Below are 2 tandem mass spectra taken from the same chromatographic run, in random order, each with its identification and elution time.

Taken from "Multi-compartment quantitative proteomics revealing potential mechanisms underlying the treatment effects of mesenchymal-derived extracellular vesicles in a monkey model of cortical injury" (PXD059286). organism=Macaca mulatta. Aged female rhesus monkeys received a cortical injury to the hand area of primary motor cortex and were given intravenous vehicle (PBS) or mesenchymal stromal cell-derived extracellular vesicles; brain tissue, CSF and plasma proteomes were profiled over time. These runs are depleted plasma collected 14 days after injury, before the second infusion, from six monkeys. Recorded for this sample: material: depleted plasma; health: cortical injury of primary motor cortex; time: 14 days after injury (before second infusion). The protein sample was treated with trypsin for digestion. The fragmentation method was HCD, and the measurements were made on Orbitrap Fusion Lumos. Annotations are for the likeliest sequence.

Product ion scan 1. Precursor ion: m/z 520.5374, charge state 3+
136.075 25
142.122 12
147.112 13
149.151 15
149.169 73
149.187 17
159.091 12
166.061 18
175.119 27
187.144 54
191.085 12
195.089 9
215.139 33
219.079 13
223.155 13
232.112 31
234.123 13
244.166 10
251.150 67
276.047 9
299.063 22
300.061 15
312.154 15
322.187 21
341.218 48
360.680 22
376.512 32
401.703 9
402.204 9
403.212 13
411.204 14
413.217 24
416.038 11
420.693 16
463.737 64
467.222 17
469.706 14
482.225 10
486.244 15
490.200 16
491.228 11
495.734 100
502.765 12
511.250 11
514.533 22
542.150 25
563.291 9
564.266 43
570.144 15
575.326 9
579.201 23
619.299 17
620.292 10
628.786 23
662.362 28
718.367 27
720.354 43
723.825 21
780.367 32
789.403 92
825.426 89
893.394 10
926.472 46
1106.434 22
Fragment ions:
m/z 175.119: y1+ +R
m/z 403.212: y3+ +PM
m/z 401.703: y6++ +REN
m/z 467.222: y7++ +M
m/z 495.734: y8++ +G
m/z 564.266: y9++ +H
m/z 376.512: y9+++
m/z 628.786: y10++ +E
m/z 570.144: b4+
m/z 579.201: b9++
m/z 276.047: a2+
m/z 542.150: a4+
m/z 514.533: parent-H2O+++
m/z 402.204: y6++ 13C
ID: C[Pyro-carbamidomethyl]C[Carbamidomethyl]EHGMRENPMR
ID confidence: 0.90
Alternatives: none
Elution time: 29.5 minutes

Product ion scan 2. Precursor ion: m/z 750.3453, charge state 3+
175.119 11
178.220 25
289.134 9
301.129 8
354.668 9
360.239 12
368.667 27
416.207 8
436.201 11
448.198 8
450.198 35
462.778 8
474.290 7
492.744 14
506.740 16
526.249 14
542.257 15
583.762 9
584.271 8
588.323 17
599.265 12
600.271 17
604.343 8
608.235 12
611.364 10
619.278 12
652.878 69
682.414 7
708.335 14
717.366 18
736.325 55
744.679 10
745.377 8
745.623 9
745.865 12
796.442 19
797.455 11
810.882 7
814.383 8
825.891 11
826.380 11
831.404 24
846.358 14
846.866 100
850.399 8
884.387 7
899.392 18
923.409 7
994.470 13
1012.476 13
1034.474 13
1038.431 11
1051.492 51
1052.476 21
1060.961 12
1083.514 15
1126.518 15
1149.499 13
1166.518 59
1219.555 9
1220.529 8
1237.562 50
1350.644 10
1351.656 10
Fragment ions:
m/z 360.239: y3+ +GRK
m/z 588.323: y5+ +NN
m/z 717.366: y6+ +E
m/z 831.404: y7+ +N
m/z 416.207: y7++
m/z 994.470: y8+ +Y
m/z 1051.492: y9+ +G
m/z 526.249: y9++
m/z 1166.518: y10+ +N[Deamidated]
m/z 583.762: y10++
m/z 1237.562: y11+ +A
m/z 619.278: y11++
m/z 1350.644: y12+ +L
m/z 825.891: y14++ +HY
m/z 1060.961: y17++ +C[Carbamidomethyl]YF
m/z 289.134: b2+ +KC[Carbamidomethyl]
m/z 599.265: b4+ +YF
m/z 736.325: b5+ +H
m/z 368.667: b5++
m/z 899.392: b6+ +Y
m/z 450.198: b6++
m/z 1012.476: b7+ +L
m/z 506.740: b7++
m/z 1083.514: b8+ +A
m/z 542.257: b8++
m/z 814.383: y7-NH3+
m/z 1034.474: y9-NH3+
m/z 1149.499: y10-NH3+
m/z 1219.555: y11-H2O+
m/z 1220.529: y11-NH3+
m/z 708.335: a5+
m/z 744.679: parent-NH3+++
m/z 301.129: HY internal
m/z 448.198: YFH internal
m/z 1351.656: y12+ 13C
ID: KC[Carbamidomethyl]YFHYLAN[Deamidated]GYNENNGRK
ID confidence: 0.99
Alternatives: none
Elution time: 38.9 minutes